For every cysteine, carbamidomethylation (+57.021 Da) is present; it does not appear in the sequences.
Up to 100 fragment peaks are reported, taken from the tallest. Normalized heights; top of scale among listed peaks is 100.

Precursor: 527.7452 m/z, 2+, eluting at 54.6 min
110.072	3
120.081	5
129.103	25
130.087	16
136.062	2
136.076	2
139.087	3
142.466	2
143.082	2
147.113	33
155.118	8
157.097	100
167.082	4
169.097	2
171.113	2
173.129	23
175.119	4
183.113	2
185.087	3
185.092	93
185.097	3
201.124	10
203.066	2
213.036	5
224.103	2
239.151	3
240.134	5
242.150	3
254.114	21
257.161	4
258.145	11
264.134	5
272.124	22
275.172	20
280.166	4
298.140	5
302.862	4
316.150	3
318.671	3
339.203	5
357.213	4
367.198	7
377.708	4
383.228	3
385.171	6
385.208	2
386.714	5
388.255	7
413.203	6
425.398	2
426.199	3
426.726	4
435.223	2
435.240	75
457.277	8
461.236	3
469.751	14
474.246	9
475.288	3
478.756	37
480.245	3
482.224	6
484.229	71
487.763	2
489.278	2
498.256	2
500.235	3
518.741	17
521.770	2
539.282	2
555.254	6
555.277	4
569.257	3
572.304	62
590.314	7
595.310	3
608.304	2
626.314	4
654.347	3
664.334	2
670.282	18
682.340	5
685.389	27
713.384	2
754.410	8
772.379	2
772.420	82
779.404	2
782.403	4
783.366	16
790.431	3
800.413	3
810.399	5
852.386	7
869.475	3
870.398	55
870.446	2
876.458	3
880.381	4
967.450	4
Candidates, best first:
#1 SPSIDS(ph)IQK	99%
PTMs: phosphorylation on S6
Calculated monoisotopic mass: 1053.4744 Da
Residues the ladder does not order: none
Assignments: a2 = 157.097, b2 = 185.092, y7-H3PO4 = 772.420, y8-H3PO4 2+ = 435.240, y8 2+ = 484.229, y5-H3PO4 = 572.304, y7 = 870.398, p-H3PO4 2+ = 478.756, y1 = 147.113, y6-H3PO4 = 685.389, y1-H2O = 129.103, int(SI-CO) = 173.129, b3 = 272.124, b3-H2O = 254.114, y2 = 275.172, y5 = 670.282, p-H2O 2+ = 518.741, y1-NH3 = 130.087, y6 = 783.366, y2-NH3 = 258.145, int(SI) = 201.124, y4-H3PO4 = 457.277, b4-H2O = 367.198, y7-H2O = 852.386, y3 = 388.255, y4 = 555.254, int(PSID) = 413.203, b5-H2O = 482.224, y7-H3PO4 2+ = 386.714, int(SID-H2O) = 298.140, b7-H3PO4 = 682.340, b8-H3PO4 = 810.399, a4 = 357.213, b2-H2O = 167.082, y2-H2O = 257.161, y8 = 967.450, b6-H3PO4 = 569.257, b5 = 500.235, int(IQ) = 242.150, y8-H3PO4 = 869.475, int(SID) = 316.150, b4 = 385.208, int(SI-H2O) = 183.113

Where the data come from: The sample analysed here came from Homo sapiens. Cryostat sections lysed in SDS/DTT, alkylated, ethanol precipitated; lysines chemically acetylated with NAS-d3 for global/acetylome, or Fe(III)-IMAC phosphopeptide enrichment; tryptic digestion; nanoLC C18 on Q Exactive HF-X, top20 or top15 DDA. Sample conditions: material: brain tissue, entorhinal cortex; clinical group: Alzheimer's disease (Braak stage III-IV); extract: Fe(III)-IMAC phosphopeptide enrichment. The peptides result from digestion with trypsin. Method used for fragmentation: HCD.